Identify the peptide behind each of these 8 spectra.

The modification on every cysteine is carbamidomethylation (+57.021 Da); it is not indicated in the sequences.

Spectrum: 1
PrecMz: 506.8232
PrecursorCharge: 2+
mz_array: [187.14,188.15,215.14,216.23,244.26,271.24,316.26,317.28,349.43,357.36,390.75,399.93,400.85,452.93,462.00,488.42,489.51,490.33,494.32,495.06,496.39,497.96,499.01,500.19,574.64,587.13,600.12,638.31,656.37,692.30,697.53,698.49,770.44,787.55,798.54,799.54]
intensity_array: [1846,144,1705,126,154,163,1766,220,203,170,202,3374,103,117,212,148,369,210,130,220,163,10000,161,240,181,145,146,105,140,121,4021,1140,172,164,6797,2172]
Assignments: 697.53: y6, 349.43: y6++, 798.54: y7 +T, 399.93: y7++, 215.14: b2 +TI, 316.26: b3 +T, 390.75: y7-H2O++, 187.14: a2, 497.96: precursor-H2O++, 698.49: y6 isotope, 799.54: y7 isotope
Putative IDs:
- TITPIVQLK: probable
Mass error: -1.0 ppm
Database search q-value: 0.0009

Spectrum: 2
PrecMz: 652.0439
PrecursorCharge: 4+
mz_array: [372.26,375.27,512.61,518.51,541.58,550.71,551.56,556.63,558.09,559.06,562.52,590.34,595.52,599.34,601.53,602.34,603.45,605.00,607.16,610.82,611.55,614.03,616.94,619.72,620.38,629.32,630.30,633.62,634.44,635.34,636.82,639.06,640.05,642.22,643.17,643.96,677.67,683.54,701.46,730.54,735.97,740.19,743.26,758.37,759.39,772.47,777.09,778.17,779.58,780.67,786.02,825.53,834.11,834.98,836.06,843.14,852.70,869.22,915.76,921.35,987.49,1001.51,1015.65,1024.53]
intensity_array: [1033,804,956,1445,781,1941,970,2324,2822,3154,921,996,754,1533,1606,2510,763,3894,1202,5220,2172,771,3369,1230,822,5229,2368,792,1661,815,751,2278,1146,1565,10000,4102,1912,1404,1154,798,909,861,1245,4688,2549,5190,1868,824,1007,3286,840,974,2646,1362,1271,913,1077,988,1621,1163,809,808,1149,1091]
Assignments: 372.26: y3 +SEH, 558.09: y4 +W, 629.32: y5 +A, 758.37: y6 +E, 921.35: y7 +Y, 780.67: y19+++, 595.52: b5, 541.58: b9++, 786.02: b13++, 843.14: b14++ +N, 616.94: b15+++ +Y, 1024.53: b17++ +EA, 614.03: b10-H2O++, 630.30: y5 isotope, 759.39: y6 isotope
Putative IDs:
- EHLSKNEDKYPTQNYEAWSEH: secure
Mass error: -2.0 ppm
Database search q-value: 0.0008

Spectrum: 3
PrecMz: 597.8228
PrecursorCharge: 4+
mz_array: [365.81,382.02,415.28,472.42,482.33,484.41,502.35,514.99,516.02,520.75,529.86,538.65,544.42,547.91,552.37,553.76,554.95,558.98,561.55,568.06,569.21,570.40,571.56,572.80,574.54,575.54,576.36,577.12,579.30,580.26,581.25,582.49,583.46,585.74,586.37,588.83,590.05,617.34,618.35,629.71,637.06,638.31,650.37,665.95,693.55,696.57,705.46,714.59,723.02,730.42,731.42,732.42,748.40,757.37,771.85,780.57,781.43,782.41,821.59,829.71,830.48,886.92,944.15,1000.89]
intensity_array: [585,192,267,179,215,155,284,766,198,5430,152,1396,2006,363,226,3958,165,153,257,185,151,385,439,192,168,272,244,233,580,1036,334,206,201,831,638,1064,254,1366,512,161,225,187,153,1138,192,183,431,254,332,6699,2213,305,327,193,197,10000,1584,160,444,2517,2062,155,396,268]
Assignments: 502.35: y4, 617.34: y5 +D, 730.42: y6 +L, 585.74: b10++, 665.95: b11++ +C, 723.02: b12++ +N, 780.57: b13++ +D, 520.75: b13+++, 553.76: b14+++ +V, 944.15: b16++ +LD, 829.71: y7 or b14++, 618.35: y5 isotope, 731.42: y6 isotope
Putative IDs:
- TKITEELKNICNDVLDLLEK: secure
Mass error: +0.1 ppm
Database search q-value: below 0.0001
Source protein: 14-3-3 protein zeta (CGI_10014966, K1P9N7)

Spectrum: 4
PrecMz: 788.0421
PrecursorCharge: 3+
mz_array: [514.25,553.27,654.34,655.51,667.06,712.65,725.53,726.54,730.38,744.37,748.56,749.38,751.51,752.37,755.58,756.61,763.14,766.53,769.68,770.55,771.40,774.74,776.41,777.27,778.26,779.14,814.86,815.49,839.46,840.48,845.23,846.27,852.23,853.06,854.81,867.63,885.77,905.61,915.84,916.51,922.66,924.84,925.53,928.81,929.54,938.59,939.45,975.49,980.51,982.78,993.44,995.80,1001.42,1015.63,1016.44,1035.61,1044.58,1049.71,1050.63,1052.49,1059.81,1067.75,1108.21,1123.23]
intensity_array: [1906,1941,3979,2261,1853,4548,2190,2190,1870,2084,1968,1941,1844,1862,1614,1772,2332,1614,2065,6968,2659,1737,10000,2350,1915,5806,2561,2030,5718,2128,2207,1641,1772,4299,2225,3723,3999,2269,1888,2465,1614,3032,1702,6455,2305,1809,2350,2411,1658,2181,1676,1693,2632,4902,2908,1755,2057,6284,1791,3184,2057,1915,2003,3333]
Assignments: 553.27: y5, 654.34: y6 +T, 725.53: y7 +A, 839.46: y8 +N, 938.59: y9 +V, 867.63: y16++, 514.25: b5, 776.41: b7 +DF, 939.45: b8 +Y, 1052.49: b9 +I, 905.61: b17++, 1015.63: b19++ +GY, 712.65: y14++ or b13++, 655.51: y6 isotope, 777.27: b7 isotope, 840.48: y8 isotope
Putative IDs:
- GVEDLDFYIGDEAVNATGYSVK: probable
Mass error: +1.4 ppm
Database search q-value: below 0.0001

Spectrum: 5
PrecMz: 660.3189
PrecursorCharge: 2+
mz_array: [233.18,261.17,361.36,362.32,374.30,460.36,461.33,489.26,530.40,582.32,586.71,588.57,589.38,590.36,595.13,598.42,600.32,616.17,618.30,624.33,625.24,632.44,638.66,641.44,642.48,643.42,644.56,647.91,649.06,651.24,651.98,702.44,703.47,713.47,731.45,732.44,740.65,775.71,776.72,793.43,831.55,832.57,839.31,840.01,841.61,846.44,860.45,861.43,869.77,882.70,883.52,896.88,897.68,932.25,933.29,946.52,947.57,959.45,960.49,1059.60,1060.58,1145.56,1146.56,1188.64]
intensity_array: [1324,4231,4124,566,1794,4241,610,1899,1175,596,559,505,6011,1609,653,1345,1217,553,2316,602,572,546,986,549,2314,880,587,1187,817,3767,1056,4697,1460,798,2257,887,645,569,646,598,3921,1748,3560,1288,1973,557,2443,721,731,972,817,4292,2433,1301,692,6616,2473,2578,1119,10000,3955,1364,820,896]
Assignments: 361.36: y2 +WR, 460.36: y3 +V, 589.38: y4 +E, 702.44: y5 +L, 831.55: y6 +E, 946.52: y7 +D, 1059.60: y8 +L, 530.40: y8++, 1188.64: y9 +E, 595.13: y9++, 261.17: b2 +ME, 374.30: b3 +L, 489.26: b4 +D, 618.30: b5 +E, 731.45: b6 +L, 860.45: b7 +E, 959.45: b8 +V, 1145.56: b9 +W, 600.32: b5-H2O, 713.47: b6-H2O, 233.18: a2, 651.24: precursor-H2O++, 362.32: y2 isotope, 590.36: y4 isotope, 703.47: y5 isotope, 732.44: b6 isotope, 832.57: y6 isotope, 861.43: b7 isotope, 947.57: y7 isotope, 960.49: b8 isotope, 1060.58: y8 isotope, 1146.56: b9 isotope
Putative IDs:
- MELDELEVWR: secure
Mass error: +0.4 ppm
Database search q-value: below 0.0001

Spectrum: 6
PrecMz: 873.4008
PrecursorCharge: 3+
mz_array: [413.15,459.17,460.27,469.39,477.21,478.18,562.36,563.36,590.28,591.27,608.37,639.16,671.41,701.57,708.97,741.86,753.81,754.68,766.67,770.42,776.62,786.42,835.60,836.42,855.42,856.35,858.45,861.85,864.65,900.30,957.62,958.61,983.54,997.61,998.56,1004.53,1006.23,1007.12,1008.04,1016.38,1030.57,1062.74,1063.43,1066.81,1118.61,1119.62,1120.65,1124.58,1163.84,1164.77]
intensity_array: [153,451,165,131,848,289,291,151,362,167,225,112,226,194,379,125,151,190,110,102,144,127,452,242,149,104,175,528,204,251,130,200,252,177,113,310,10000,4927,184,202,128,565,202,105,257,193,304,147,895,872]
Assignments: 835.60: y15++, 1006.23: y18++ +PDE, 1062.74: y19++ +L, 708.97: y19+++, 1163.84: y21++ +SD, 608.37: b5, 477.21: b4-H2O, 590.28: b5-H2O, 478.18: b4-H2O isotope, 591.27: b5-H2O isotope
Putative IDs:
- EYSDLPDEYDDLNLGKGEGVAYR: probable
Mass error: -0.5 ppm
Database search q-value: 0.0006

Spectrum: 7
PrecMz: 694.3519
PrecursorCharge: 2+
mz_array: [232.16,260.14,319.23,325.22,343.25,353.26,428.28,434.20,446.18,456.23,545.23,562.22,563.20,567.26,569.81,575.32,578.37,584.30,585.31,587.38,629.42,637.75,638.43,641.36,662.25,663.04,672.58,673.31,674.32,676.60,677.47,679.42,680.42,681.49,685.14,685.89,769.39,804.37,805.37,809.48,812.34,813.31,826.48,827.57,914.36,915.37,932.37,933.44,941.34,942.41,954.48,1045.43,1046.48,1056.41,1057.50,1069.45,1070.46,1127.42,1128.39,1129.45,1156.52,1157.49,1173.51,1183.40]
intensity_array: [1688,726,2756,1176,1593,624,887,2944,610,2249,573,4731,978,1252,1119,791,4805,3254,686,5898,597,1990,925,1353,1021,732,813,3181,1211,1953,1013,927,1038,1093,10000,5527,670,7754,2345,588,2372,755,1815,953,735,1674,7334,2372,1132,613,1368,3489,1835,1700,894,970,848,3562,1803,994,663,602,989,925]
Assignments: 584.30: y5, 914.36: y8 +SDK, 1045.43: y9 +M, 343.25: b3 +KLT, 804.37: b7, 941.34: b8 +H, 567.26: y5-NH3, 809.48: y7-H2O, 325.22: b3-H2O, 456.23: b4-H2O, 446.18: a4, 1156.52: a10, 685.14: precursor-H2O++, 585.31: y5 isotope, 805.37: b7 isotope, 942.41: b8 isotope, 1046.48: y9 isotope
Putative IDs:
- KLTMSDKHENGK: probable
Mass error: -2.4 ppm
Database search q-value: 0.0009

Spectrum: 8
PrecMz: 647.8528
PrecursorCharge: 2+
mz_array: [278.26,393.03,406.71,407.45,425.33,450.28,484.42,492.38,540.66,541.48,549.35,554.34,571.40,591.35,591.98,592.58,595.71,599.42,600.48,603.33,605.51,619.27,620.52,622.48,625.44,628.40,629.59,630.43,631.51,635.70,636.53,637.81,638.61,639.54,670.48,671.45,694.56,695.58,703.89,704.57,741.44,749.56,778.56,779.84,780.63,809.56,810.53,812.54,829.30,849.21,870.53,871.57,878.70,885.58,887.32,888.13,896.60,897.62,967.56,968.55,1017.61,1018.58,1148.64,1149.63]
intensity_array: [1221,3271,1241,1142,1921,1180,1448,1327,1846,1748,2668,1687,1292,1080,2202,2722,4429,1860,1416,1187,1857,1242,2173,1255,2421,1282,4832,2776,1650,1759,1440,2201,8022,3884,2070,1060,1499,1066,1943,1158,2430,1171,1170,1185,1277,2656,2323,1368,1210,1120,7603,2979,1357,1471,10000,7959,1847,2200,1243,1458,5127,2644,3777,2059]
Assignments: 278.26: y2 +MK, 425.33: y3 +F, 554.34: y4 +E, 625.44: y5 +A, 571.40: b5, 670.48: b6 +V, 741.44: b7 +A, 870.53: b8 +E, 1017.61: b9 +F, 1148.64: b10 +M, 638.61: precursor-H2O++, 671.45: b6 isotope, 871.57: b8 isotope, 1018.58: b9 isotope, 1149.63: b10 isotope
Putative IDs:
- RVIMAVAEFMK: secure
Mass error: -2.1 ppm
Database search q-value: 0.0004
Source protein: EF-hand domain-containing protein (A0A8W8MDN1)

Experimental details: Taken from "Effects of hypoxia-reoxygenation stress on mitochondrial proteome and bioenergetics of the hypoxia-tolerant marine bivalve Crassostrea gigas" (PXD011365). Organism of origin: Magallana gigas. Proteins were digested with trypsin. Fragment tolerance: 0.5 m/z.